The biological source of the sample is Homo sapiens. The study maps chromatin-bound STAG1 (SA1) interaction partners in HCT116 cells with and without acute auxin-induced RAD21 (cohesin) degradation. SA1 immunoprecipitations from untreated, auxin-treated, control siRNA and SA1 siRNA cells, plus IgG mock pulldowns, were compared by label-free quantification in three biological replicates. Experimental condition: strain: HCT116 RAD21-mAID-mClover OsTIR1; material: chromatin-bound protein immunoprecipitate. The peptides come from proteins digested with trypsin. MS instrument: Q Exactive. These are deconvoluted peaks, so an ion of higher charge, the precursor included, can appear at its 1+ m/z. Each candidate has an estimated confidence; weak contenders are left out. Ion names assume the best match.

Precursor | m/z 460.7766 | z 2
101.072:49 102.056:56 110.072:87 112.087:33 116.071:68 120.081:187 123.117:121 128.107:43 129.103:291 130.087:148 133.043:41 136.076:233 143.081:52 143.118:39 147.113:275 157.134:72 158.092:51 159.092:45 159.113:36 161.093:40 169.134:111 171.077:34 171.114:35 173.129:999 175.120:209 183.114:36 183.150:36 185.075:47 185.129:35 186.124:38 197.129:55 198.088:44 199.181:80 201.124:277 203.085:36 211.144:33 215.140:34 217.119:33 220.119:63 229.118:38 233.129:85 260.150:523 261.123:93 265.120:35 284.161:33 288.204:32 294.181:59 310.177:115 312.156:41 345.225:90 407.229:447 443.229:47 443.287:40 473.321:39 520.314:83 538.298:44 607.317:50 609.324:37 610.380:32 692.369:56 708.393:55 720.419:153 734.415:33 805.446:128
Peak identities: 147.113 y(1), 310.177 y(2), 407.229 y(3), 520.314 y(4), 201.124 b(2), 129.103 y(1)-H2O, 130.087 y(1)-NH3, 183.114 b(2)-H2O, 284.161 b(3)-H2O, 173.129 a(2), 183.150 int. IP-CO, 197.129 int. LT-H2O, 211.144 int. IP, 215.140 int. LT, 233.129 int. PY-CO, 261.123 int. PY, 136.076 Imm-Y
Hits:
* SLTVIPYK: almost certain, 99%
Modifications: none | Elemental formula: C44H73N9O12 | Precursor error: +0.8 ppm | Backbone bonds with an ion: 5 of 7 | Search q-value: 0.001 | Protein: Nucleolar protein 11 (NOL11, Q9H8H0) | Species: Homo sapiens | Precursor neutral mass: 919.539 Da